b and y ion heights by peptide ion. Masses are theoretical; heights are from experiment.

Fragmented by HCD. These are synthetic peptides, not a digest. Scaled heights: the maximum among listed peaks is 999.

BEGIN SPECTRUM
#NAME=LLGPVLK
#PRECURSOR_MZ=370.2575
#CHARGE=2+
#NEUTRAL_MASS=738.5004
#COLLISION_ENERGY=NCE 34
mz	intensity	ion
147.11	170	y1
227.18	120	b2
228.66	30	y4(2+)
260.20	629	y2
284.20	20	b3
359.27	50	y3
456.32	220	y4
480.32	70	b5
513.34	999	y5
626.42	430	y6
END SPECTRUM

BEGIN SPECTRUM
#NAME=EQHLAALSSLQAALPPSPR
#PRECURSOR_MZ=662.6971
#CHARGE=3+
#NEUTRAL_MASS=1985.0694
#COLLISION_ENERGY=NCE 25
mz	intensity	ion
277.16	250	y5(2+)
333.70	10	y6(2+)
456.26	60	y4
468.77	30	y9(2+)
469.24	10	b9(2+)
508.25	10	b4
525.78	30	b10(2+)
553.31	999	y5
579.29	20	b5
589.81	130	b11(2+)
625.33	290	b12(2+)
650.33	30	b6
660.85	330	b13(2+)
666.39	150	y6
717.39	70	b14(2+)
737.43	190	y7
763.41	60	b7
808.47	180	y8
850.44	40	b8
936.53	70	y9
937.47	40	b9
1050.56	10	b10
1178.62	30	b11
1320.69	50	b13
1433.77	60	b14
END SPECTRUM

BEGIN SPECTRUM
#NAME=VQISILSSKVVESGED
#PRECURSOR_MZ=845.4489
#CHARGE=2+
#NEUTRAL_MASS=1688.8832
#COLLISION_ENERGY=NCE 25
mz	intensity	ion
134.04	20	y1
228.13	999	b2
263.09	100	y2
320.11	90	y3
341.22	300	b3
407.14	240	y4
428.25	180	b4
528.33	10	b10(2+)
536.18	210	y5
541.33	150	b5
635.25	100	y6
642.38	30	b12(2+)
654.42	140	b6
685.90	20	b13(2+)
714.41	20	b14(2+)
731.89	20	y14(2+)
734.32	30	y7
741.45	40	b7
778.93	60	b15(2+)
795.91	20	y15(2+)
862.42	90	y8
949.45	180	y9
956.58	40	b9
1036.48	480	y10
1055.65	150	b10
1149.56	519	y11
1154.71	290	b11
1262.65	120	y12
1283.76	220	b12
1349.68	320	y13
1370.79	50	b13
1427.81	40	b14
1462.76	250	y14
END SPECTRUM

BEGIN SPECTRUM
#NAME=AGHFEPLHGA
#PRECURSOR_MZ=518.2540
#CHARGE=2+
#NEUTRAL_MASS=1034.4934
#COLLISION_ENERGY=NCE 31
mz	intensity	ion
266.12	759	b3
284.14	779	y3
320.15	70	b6(2+)
413.19	190	b4
445.22	400	b8(2+)
454.22	999	y8(2+)
473.73	240	b9(2+)
482.74	210	y9(2+)
494.27	519	y5
542.24	470	b5
623.31	150	y6
752.37	729	b7
770.38	460	y7
END SPECTRUM

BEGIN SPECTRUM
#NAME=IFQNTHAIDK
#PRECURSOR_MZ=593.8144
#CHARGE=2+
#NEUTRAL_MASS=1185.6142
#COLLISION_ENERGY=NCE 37
mz	intensity	ion
147.11	595	y1
261.16	309	b2
262.14	690	y2
375.22	214	y3
446.26	428	y4
463.74	36	y8(2+)
537.27	547	y9(2+)
583.32	500	y5
684.37	404	y6
741.37	143	b6
798.41	999	y7
812.40	274	b7
926.47	523	y8
1073.54	357	y9
END SPECTRUM